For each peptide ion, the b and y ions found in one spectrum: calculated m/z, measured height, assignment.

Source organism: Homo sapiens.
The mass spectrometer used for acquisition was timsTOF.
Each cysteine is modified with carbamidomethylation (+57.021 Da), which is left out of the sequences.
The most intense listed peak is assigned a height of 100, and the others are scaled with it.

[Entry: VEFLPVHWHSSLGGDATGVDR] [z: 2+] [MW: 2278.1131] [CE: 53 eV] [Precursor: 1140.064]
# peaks
[618.32,100] [y6]
[1145.59,64] [b9]
[376.19,60] [b3]
[1594.74,49] [y15]
[1134.54,48] [y12]
[685.39,40] [b6]
$$$$

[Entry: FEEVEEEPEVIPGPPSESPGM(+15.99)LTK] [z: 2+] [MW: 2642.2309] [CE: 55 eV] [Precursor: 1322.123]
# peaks
[1217.52,100] [b10]
[505.23,78] [b4]
[662.35,69] [y6]
[634.27,52] [b5]
[749.39,49] [y7]
[763.31,39] [b6]
[1313.64,37] [y13]
[989.41,25] [b8]
[1330.60,25] [b11]
[892.36,18] [b7]
$$$$

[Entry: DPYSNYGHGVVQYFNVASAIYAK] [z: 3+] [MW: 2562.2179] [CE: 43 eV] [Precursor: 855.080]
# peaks
[822.47,100] [y8]
[652.37,97] [y6]
[723.40,70] [y7]
[545.73,63] [b10++]
[565.33,62] [y5]
[920.92,53] [b16++]
[381.21,52] [y3]
[595.27,51] [b11++]
[871.38,51] [b15++]
[213.09,45] [b2]
[494.30,45] [y4]
[814.36,42] [b14++]
[740.29,39] [b6]
[376.15,34] [b3]
[1189.53,30] [b11]
[1246.65,29] [y11]
[1090.46,28] [b10]
[934.37,26] [b8]
[1480.65,21] [b13]
[1083.58,20] [y10]
[1094.54,18] [y20++]
[463.18,17] [b4]
[936.51,15] [y9]
[991.39,14] [b9]
[1317.59,13] [b12]
[659.30,8] [b12++]
[1374.71,6] [y12]
$$$$

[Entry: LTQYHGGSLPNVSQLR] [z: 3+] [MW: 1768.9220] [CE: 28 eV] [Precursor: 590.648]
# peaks
[602.36,100] [y5]
[407.23,89] [y7++]
[813.46,80] [y7]
[634.33,77] [b12++]
[503.29,73] [y4]
[422.70,70] [b8++]
[778.40,62] [y14++]
[416.26,57] [y3]
[716.40,55] [y6]
[700.34,52] [b6]
[957.48,51] [b9]
[527.77,48] [b10++]
[844.39,44] [b8]
[714.37,42] [y13++]
[757.36,41] [b7]
[1168.57,20] [b11]
$$$$

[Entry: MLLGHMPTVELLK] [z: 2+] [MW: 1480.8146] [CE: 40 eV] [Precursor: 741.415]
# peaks
[799.49,100] [y7]
[373.28,87] [y3]
[930.53,86] [y8]
[1109.55,58] [b10]
[881.44,51] [b8]
[1124.61,46] [y10]
[980.51,43] [b9]
[552.30,42] [b5]
[683.34,34] [b6]
[1067.59,26] [y9]
[1237.70,19] [y11]
[1222.63,9] [b11]
$$$$

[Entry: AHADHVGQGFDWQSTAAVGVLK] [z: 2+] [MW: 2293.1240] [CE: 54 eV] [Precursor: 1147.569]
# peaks
[631.29,100] [b6]
[515.36,90] [y5]
[586.39,74] [y6]
[845.51,49] [y9]
[758.48,42] [y8]
[416.29,30] [y4]
$$$$

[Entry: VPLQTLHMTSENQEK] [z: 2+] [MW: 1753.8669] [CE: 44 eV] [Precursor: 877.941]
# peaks
[518.26,100] [y4]
[647.30,100] [y5]
[1317.61,95] [y11]
[310.21,80] [b3]
[1103.48,79] [y9]
[539.32,77] [b5]
[835.38,56] [y7]
[789.46,55] [b7]
[966.42,53] [y8]
[1216.56,53] [y10]
[438.27,39] [b4]
[734.33,30] [y6]
[1445.67,17] [y12]
[920.50,14] [b8]
$$$$

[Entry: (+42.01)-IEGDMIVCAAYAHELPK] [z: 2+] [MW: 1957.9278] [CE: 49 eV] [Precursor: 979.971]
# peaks
[1159.56,100] [y10]
[701.32,92] [b6]
[694.39,80] [y6]
[800.39,80] [b7]
[1258.62,65] [y11]
[928.49,62] [y8]
[588.23,36] [b5]
$$$$

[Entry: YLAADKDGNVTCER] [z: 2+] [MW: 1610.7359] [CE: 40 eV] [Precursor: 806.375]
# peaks
[835.37,100] [y7]
[419.23,93] [b4]
[348.19,91] [b3]
[948.44,75] [b9]
[950.40,72] [y8]
[565.24,59] [y4]
[277.15,58] [b2]
[1193.52,52] [y10]
[777.38,46] [b7]
[464.19,41] [y3]
[778.35,35] [y6]
[534.26,34] [b5]
[664.31,34] [y5]
[1308.59,32] [b12]
[1264.56,31] [y11]
[1047.51,31] [b10]
[304.16,29] [y2]
[1335.60,19] [y12]
[1078.49,18] [y9]
[1148.56,17] [b11]
[662.35,15] [b6]
$$$$

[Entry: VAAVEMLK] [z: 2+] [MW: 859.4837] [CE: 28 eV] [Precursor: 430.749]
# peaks
[260.20,100] [y2]
[520.28,74] [y4]
[619.35,62] [y5]
[761.42,60] [y7]
[391.24,54] [y3]
[690.39,45] [y6]
$$$$

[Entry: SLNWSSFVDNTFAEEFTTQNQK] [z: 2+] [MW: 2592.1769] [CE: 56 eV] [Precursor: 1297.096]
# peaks
[921.45,100] [b8]
[1195.56,65] [y10]
[719.37,56] [y6]
[517.27,54] [y4]
[866.44,36] [y7]
[1342.63,25] [y11]
[618.32,25] [y5]
[675.31,24] [b6]
[995.48,15] [y8]
[1443.68,8] [y12]
$$$$

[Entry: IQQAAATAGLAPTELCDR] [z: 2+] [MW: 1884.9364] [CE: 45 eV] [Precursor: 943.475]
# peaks
[961.44,100] [y8]
[996.55,69] [b11]
[583.32,64] [b6]
[684.37,60] [b7]
[450.18,53] [y3]
[441.25,52] [b4]
[563.26,48] [y4]
[1074.52,43] [y9]
[512.28,42] [b5]
[1202.58,41] [y11]
[925.51,36] [b10]
[890.40,27] [y7]
[812.43,20] [b9]
[1303.63,17] [y12]
[1131.55,7] [y10]
$$$$

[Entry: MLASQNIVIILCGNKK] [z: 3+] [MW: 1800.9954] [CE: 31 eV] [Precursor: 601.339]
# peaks
[446.27,100] [y4]
[316.17,89] [b3]
[719.39,78] [y6]
[945.55,73] [y8]
[779.44,72] [y14++]
[835.98,68] [y15++]
[636.38,54] [y11++]
[531.26,53] [b5]
[1271.75,52] [y11]
[1044.62,48] [y9]
[758.39,47] [b7]
[645.30,44] [b6]
[970.54,40] [b9]
[389.25,39] [y3]
[606.30,39] [y5]
[700.41,37] [y12++]
[857.45,35] [b8]
[1157.71,35] [y10]
[832.47,28] [y7]
[473.28,8] [y8++]
$$$$

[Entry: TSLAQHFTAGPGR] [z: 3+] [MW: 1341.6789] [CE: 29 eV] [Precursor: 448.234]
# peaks
[386.21,100] [y4]
[577.81,81] [y11++]
[558.30,72] [y6]
[842.43,72] [y8]
[705.37,71] [y7]
[421.72,69] [y8++]
[189.09,58] [b2]
[329.19,53] [y3]
[621.32,43] [y12++]
[457.25,37] [y5]
[785.39,36] [b7]
[970.49,29] [y9]
[393.20,26] [b7++]
[521.26,18] [y10++]
[556.28,18] [b11++]
[1041.52,16] [y10]
$$$$